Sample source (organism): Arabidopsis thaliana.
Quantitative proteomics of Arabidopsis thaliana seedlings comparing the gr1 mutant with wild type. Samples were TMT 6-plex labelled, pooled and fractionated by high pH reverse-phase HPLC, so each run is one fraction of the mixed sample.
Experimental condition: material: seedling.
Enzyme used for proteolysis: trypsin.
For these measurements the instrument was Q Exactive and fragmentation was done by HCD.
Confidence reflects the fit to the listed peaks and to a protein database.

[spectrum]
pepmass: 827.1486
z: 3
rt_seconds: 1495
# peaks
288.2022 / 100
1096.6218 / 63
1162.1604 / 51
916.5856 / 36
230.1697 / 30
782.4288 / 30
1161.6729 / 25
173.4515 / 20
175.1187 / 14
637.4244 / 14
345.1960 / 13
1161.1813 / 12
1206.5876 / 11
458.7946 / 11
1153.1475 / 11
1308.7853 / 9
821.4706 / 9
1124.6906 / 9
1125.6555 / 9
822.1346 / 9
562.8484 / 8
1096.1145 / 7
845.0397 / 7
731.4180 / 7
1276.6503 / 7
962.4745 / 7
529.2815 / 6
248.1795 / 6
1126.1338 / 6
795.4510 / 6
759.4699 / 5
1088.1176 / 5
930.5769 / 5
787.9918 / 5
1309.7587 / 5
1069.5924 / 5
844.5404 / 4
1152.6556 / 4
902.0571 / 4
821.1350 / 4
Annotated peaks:
| m/z | ion |
|---|---|
| 175.1187 | y1 |
| 288.2022 | y2 |
| 962.4745 | y9 |
| 1206.5876 | y11 |
| 782.4288 | y12^2 |
| 916.5856 | b4 |
| 458.7946 | b4^2 |
| 637.4244 | b5^2 |
| 787.9918 | b8^2 |
| 844.5404 | b9^2 |
| 1096.6218 | b14^2 |
| 1153.1475 | b15^2 |
| 1088.1176 | b14-NH3^2 |
| 821.1350 | precursor-H2O^3 |
| 821.4706 | precursor-NH3^3 |
| 230.1697 | whole tag |
| 845.0397 | b9^2 iso1 |
Leading candidate: [+229.1629]-IK[+229.1629]TDK[+229.1629]PFGINGSMDLR (confidence 90%)
Modifications: a TMT 6/10/11-plex tag on the N-terminus, a TMT 6/10/11-plex tag on K2 and a TMT 6/10/11-plex tag on K5
Theoretical neutral mass: 2478.4237 Da
Intensity explained: 60%
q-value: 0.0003
Precursor neutral mass: 2478.424 Da
Residues the ladder does not order: I1-D4, P6-F7, N10-D14